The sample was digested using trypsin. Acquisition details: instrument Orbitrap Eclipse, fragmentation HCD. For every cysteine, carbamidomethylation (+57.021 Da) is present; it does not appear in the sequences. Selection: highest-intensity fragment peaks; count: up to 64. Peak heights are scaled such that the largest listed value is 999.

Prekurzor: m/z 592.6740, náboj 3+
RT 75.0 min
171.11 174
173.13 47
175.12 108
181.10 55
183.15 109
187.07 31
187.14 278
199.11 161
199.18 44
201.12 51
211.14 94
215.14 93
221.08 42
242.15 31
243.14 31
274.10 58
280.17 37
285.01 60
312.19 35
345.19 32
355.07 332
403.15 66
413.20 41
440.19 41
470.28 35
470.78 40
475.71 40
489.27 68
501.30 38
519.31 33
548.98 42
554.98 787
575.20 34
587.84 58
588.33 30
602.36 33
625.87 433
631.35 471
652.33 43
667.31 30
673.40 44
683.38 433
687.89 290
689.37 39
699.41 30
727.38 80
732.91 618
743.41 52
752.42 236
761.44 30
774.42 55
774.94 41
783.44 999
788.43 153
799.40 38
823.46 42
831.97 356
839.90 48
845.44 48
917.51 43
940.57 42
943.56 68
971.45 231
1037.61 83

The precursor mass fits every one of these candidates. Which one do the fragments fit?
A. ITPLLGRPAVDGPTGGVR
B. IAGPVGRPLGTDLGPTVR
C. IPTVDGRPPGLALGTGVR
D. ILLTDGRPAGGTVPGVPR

Candidate C.

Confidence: firm, 99%
Ions assigned:
175.12: y1
489.27: y5
602.36: y6
673.40: y7
940.57: y10
470.78: y10 2+
1037.61: y11
519.31: y11 2+
625.87: y13 2+
683.38: y14 2+
732.91: y15 2+
783.44: y16 2+
831.97: y17 2+
554.98: y17 3+
211.14: b2
312.19: b3
587.84: b12 2+
774.42: y16-H2O 2+
823.46: y17-NH3 2+
743.41: b16-NH3 2+
183.15: a2
171.11: internal-GL
173.13: internal-TV-CO
181.10: internal-PT-H2O
199.11: internal-PT
201.12: internal-TV
242.15: internal-GLA
413.20: internal-PTVD